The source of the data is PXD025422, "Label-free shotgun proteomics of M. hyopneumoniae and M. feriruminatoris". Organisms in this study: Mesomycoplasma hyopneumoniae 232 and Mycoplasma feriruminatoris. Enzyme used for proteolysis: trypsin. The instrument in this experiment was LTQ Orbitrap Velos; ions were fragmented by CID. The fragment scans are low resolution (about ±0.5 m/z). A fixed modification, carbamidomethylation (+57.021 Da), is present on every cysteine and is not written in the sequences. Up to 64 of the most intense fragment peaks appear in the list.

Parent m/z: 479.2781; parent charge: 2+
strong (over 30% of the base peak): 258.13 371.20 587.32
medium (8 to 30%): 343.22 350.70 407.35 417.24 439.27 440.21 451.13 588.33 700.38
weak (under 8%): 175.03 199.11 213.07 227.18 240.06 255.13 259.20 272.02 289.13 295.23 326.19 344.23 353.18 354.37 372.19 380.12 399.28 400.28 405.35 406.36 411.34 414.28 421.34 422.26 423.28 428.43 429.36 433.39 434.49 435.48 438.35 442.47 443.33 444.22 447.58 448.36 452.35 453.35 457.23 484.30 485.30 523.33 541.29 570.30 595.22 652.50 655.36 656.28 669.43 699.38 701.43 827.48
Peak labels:
y1 175.03
b3-H2O 240.06
b3 258.13
y2 289.13
a4 343.22
y6++ 350.70
b4-H2O 353.18
b4-H2O M+1 354.37
b4 371.20
b4 M+1 372.19
y7++ 407.35
y3 417.24
y4-NH3 457.23
b5 484.30
b6-H2O 523.33
b6 541.29
y5-NH3 570.30
y5 587.32
y5 M+1 588.33
b7 669.43
y6 700.38
y6 M+1 701.43
ID: SGLILGQNR
Reliability: firm, 99%
Protein match: DNA primase (dnaG, Q601Y9); Position in protein: 326-334; Precursor neutral mass: 956.542 Da; Residues the ladder does not order: S1-G2